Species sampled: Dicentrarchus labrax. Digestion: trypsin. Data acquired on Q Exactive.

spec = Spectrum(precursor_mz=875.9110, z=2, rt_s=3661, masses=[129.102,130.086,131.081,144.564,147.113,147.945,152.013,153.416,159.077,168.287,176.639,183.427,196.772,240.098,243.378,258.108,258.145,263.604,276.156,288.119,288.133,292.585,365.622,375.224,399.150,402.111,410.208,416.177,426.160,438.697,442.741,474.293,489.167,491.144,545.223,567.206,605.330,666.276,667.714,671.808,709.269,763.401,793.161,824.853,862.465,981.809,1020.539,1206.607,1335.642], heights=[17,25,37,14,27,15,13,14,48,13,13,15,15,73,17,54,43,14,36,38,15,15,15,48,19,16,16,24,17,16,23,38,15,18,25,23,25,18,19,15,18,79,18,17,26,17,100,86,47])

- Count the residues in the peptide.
  A total of 17 residues.

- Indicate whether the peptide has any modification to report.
  Modifications to report: none.

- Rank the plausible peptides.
    SAEQEGEGTVSAMVVEK, 99%

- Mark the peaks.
  147.113 (y1 +K), 276.156 (y2 +E), 375.224 (y3 +V), 474.293 (y4 +V), 605.330 (y5 +M), 763.401 (y7 +SA), 862.465 (y8 +V), 1020.539 (y10 +GT), 1206.607 (y12 +GE), 1335.642 (y13 +E), 159.077 (b2 +SA), 288.119 (b3 +E), 416.177 (b4 +Q), 545.223 (b5 +E), 129.102 (y1-H2O), 130.086 (y1-NH3), 258.145 (y2-H2O), 399.150 (b4-NH3), 131.081 (a2), 240.098 (EQ-H2O internal), 258.108 (EQ internal)

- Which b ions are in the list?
  b2, b3, b4 and b5.

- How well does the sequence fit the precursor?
  The calculated value is m/z 875.9118, and the resulting error is -0.9 ppm.

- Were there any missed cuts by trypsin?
  Zero missed sites.

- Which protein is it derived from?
  Signal transducer and activator of transcription (stat1a, A0A8C4GH99), residues 121 to 137.